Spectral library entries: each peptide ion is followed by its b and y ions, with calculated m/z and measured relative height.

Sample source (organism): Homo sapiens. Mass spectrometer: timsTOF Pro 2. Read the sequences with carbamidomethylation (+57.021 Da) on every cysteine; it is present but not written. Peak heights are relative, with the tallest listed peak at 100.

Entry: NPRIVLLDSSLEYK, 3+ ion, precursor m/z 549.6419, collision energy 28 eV
-----
241.148/54 b4(2+)
290.682/48 b5(2+)
310.176/19 y2
368.204/16 b3
421.201/18 y7(2+)
439.219/66 y3
461.279/44 b8(2+)
481.288/82 b4
504.795/12 b9(2+)
534.285/41 y9(2+)
552.303/44 y4
580.357/100 b5
639.335/98 y5
640.361/21 y11(2+)
693.441/98 b6
718.411/43 y12(2+)
726.367/79 y6
766.938/34 y13(2+)
806.525/8 b7
841.394/86 y7
921.552/36 b8
954.478/78 y8
1008.584/15 b9
1067.562/42 y9
1208.700/25 b11
-----

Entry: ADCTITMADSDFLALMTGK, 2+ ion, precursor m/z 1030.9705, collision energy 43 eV
-----
305.182/76 y3
347.102/33 b3
436.222/100 y4
448.150/64 b4
549.307/43 y5
561.234/60 b5
620.344/51 y6
662.281/39 b6
793.322/38 b7
864.359/85 b8
880.496/6 y8
979.386/54 b9
995.523/34 y9
1082.555/53 y10
1181.445/60 b11
1197.582/43 y11
1268.619/37 y12
1399.660/24 y13
1441.597/52 b13
1500.707/30 y14
1512.635/53 b14
1613.791/22 y15
-----

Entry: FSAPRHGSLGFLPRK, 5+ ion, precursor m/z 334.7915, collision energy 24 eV
-----
400.267/100 y3
513.351/94 y4
660.419/92 y5
717.441/14 y6
753.379/39 b7
830.525/61 y7
840.411/37 b8
917.557/58 y8
974.578/21 y9
1010.517/40 b10
-----

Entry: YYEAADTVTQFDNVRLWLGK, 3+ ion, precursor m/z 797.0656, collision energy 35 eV
-----
317.218/41 y3
327.134/58 b2
456.177/44 b3
503.298/26 y4
527.214/26 b4
598.251/20 b5
616.382/32 y5
688.378/29 y11(2+)
713.278/35 b6
738.902/45 y12(2+)
788.436/38 y13(2+)
814.325/11 b7
838.960/36 y14(2+)
896.473/65 y15(2+)
913.394/21 b8
931.992/44 y16(2+)
967.510/35 y17(2+)
985.594/19 y8
1014.441/26 b9
1032.031/100 y18(2+)
1113.563/44 y19(2+)
1375.748/10 y11
-----

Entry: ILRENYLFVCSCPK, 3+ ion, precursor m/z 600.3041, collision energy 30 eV
-----
244.166/35 y2
395.216/77 b6(2+)
404.196/10 y3
449.202/83 y7(2+)
451.758/68 b7(2+)
491.228/54 y4
512.319/65 b4
525.293/79 b8(2+)
587.275/35 y9(2+)
626.362/38 b5
651.259/100 y5
750.327/87 y6
789.425/87 b6
843.411/47 y13(2+)
897.396/70 y7
902.509/39 b7
1010.480/30 y8
1049.578/77 b8
1148.646/29 b9
-----

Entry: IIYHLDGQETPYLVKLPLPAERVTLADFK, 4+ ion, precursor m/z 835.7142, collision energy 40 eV
-----
294.181/100 y2
480.245/42 y4
527.298/56 b4
575.317/40 y10(2+)
585.793/59 b10(2+)
640.382/37 b5
728.912/78 y13(2+)
755.409/55 b6
785.454/58 y14(2+)
821.927/68 b14(2+)
849.501/76 y15(2+)
942.517/61 b16(2+)
1085.635/42 y19(2+)
1170.579/14 b10
1200.681/29 y21(2+)
1350.734/33 y24(2+)
1543.779/39 b13
-----

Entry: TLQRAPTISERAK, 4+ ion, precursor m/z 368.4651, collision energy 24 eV
-----
374.251/22 y3
499.299/25 b4
503.294/61 y4
564.828/55 y10(2+)
590.326/100 y5
628.857/31 y11(2+)
667.389/44 b6
685.399/16 y12(2+)
703.410/20 y6
804.457/22 y7
901.510/29 y8
-----

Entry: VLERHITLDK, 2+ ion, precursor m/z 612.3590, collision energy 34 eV
-----
375.224/65 y3
476.271/30 y4
589.356/100 y5
635.362/83 b5
726.414/75 y6
748.446/40 b6
849.494/29 b7
882.516/11 y7
962.578/52 b8
1011.558/39 y8
1077.605/18 b9
1124.642/5 y9
-----

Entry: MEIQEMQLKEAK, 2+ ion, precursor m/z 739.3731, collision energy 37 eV
-----
218.150/14 y2
261.090/100 b2
347.193/39 y3
374.174/38 b3
475.287/45 y4
502.233/65 b4
588.372/78 y5
631.276/51 b5
716.430/38 y6
762.316/30 b6
847.471/77 y7
890.375/28 b7
976.513/88 y8
1003.459/20 b8
1104.572/45 y9
1131.554/27 b9
1217.656/32 y10
1260.596/14 b10
1331.633/29 b11
1346.698/9 y11
-----